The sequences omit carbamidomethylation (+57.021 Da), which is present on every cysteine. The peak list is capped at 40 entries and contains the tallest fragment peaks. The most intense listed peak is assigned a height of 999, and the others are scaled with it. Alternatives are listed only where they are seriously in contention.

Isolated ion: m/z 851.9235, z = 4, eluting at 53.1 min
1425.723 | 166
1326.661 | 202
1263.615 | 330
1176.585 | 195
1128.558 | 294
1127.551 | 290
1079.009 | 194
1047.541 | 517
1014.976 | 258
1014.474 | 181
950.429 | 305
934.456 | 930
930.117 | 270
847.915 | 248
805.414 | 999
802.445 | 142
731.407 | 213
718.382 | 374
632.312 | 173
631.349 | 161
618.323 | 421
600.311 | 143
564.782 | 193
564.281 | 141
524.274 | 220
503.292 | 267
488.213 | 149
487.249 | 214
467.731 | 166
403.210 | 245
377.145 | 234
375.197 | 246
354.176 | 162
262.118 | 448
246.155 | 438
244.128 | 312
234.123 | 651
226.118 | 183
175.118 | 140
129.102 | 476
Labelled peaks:
m/z 175.12: y1
m/z 234.12: a2
m/z 244.13: int(DK)
m/z 262.12: b2
m/z 377.15: b3
m/z 403.21: y7^2
m/z 467.73: y8^2
m/z 488.21: b4-NH3
m/z 524.27: y9^2
m/z 600.31: b5-H2O
m/z 618.32: b5
m/z 731.41: b6
m/z 802.45: b7
m/z 805.41: y7
m/z 934.46: y8
m/z 1047.54: y9
m/z 1176.59: y10
Peptide: NFDKILAEWKQKCEETHAELEASQKESR, 0.90
Chemical formula: C146H230N42O50S; Calculated monoisotopic mass: 3403.6467 Da; Error: +5.3 ppm; Bond coverage: 10 of 27; Species: Homo sapiens; Neutral mass: 3403.665 Da; Order not fixed by the main ion series: N1-F2, K4-I5, E8-A18, A22-S27

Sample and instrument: Taxon: Homo sapiens. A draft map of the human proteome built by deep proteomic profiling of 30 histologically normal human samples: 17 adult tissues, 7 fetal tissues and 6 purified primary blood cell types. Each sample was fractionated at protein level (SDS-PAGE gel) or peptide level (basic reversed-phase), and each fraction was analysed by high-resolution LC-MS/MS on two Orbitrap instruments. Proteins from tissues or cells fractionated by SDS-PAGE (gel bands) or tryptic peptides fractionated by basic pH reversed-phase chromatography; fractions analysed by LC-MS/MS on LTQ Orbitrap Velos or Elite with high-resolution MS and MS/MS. Experimental condition: clinical group: histologically normal; time: fetal; material: heart; extract: basic reversed-phase peptide fractionation; method: basic reversed-phase fractionation, LTQ Orbitrap Elite; fraction: 23. enzyme=trypsin. Which fragmentation method? HCD.